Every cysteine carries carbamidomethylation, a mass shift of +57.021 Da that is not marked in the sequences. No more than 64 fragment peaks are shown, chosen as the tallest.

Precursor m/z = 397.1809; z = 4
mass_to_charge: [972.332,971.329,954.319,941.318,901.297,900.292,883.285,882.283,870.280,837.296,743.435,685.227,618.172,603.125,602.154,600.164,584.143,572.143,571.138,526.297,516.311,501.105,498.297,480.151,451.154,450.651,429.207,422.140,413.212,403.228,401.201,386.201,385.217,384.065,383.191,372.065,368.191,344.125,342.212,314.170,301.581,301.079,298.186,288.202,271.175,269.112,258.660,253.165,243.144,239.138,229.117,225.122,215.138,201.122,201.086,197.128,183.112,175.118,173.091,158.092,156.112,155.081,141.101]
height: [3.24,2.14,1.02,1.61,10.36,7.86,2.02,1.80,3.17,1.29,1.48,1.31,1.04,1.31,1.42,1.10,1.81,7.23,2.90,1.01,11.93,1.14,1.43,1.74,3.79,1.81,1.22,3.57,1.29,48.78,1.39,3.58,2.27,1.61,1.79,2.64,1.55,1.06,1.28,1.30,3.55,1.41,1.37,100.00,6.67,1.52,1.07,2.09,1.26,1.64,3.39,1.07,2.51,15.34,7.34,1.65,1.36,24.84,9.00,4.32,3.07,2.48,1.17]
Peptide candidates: unknown

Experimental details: Derived from Mus musculus. The sample: material: neutrophils; treatment: fMLP; bait GST-Rac1-G15A; extract: GST-Rac1-G15A pull-down, high-pH reversed-phase fractions. Proteolysis: trypsin. Instrument: Orbitrap Fusion Lumos; fragmentation: HCD.